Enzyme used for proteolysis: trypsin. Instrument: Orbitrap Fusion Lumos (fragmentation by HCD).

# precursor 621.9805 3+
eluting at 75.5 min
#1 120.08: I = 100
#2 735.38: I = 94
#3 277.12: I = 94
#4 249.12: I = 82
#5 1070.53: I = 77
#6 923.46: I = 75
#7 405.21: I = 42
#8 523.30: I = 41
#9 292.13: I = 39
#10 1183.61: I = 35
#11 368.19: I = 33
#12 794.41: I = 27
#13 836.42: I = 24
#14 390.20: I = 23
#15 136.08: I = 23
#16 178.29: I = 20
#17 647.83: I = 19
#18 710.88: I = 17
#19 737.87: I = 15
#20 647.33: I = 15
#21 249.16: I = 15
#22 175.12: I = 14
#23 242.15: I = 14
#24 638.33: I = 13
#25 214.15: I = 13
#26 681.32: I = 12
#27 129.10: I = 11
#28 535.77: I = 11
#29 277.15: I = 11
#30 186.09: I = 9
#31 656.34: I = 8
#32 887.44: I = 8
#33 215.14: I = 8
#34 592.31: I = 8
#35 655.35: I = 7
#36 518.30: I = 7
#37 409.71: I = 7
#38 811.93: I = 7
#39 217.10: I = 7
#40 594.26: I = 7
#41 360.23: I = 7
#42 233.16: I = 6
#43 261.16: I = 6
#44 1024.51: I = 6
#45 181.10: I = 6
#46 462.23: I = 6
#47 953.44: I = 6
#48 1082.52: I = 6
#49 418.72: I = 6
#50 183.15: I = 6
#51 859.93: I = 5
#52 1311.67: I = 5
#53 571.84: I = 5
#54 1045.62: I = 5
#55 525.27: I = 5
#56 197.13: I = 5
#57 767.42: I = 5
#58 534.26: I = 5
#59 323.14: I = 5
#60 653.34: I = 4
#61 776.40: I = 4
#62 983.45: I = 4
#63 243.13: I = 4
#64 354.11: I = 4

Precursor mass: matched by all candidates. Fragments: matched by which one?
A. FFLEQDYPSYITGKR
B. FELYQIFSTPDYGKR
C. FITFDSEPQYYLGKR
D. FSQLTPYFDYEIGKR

Answer: B
Matched b and y ions per candidate: 2 for A, 21 for B, 3 for C and 2 for D.

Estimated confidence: 99%
Peak identities: 120.08 F immonium; 136.08 Y immonium; 175.12 y1; 214.15 QI-CO internal; 215.14 EL-CO internal; 233.16 IF-CO internal; 242.15 QI internal; 243.13 EL internal; 249.12 a2; 249.16 LY-CO internal; 261.16 IF internal; 277.12 b2; 277.15 LY internal; 292.13 YQ internal; 360.23 y3; 368.19 y6 2+; 390.20 b3; 405.21 LYQ internal; 409.71 y7-H2O 2+; 418.72 y7 2+; 462.23 y8 2+; 518.30 LYQI internal; 523.30 y4; 534.26 ELYQ internal; 535.77 y9 2+; 592.31 y10 2+; 638.33 y5; 647.33 y11-H2O 2+; 647.83 y11-NH3 2+; 656.34 y11 2+; 681.32 b5; 735.38 y6; 737.87 y12 2+; 776.40 b6-H2O; 794.41 b6; 836.42 y7; 923.46 y8; 1070.53 y9; 1183.61 y10; 1311.67 y11